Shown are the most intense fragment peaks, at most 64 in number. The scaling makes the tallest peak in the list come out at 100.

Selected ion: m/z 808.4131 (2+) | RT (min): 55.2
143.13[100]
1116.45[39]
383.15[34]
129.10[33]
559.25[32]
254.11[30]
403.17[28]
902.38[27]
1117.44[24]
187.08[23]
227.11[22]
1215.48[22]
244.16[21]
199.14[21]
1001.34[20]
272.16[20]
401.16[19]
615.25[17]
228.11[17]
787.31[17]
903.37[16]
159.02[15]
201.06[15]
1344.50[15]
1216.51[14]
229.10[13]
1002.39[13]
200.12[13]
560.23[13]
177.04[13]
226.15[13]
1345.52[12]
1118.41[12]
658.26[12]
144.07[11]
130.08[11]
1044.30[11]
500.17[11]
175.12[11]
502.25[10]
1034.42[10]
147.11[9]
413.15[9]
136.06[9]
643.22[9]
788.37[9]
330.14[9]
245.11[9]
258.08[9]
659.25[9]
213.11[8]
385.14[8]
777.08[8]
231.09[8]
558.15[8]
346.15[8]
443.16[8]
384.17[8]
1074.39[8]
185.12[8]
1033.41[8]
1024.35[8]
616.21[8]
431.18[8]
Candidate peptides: {"[Carbamidomethyl]-LTEVDVDEVGVGGAAK": 0.65}
Observed mass: 1614.812 Da
Peak annotations: 143.13: a1+; 1116.45: y12+; 383.15: b3-H2O+; 129.10: y1-H2O+; 559.25: y7+; 254.11: b2-H2O+; 403.17: y5+; 902.38: y10+; 1117.44: y12+ iso1; 1215.48: y13+; 244.16: a2+; 1001.34: y11+; 272.16: b2+; 401.16: b3+; 615.25: b5+; 787.31: y9+; 903.37: y10+ iso1; 201.06: y2-NH3+; 1344.50: y14+; 1216.51: y13+ iso1; 1002.39: y11+ iso1; 560.23: y7+ iso1; 1345.52: y14+ iso1; 658.26: y8+; 500.17: b4+; 502.25: y6+; 147.11: y1+; 788.37: y9+ iso1; 385.14: y5-H2O+; 346.15: y4+; 384.17: b3-H2O+ iso1; 616.21: b5+ iso1

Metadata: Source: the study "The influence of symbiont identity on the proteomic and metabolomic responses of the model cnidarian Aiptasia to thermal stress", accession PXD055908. The sample derives from Exaiptasia diaphana. Recorded for this sample: material: host tissue fraction (symbionts removed). The digest was prepared with trypsin. The peptide ions were fragmented by HCD; the mass spectrometer was Orbitrap Fusion Lumos. Expect fragment mass errors of up to 0.5 m/z.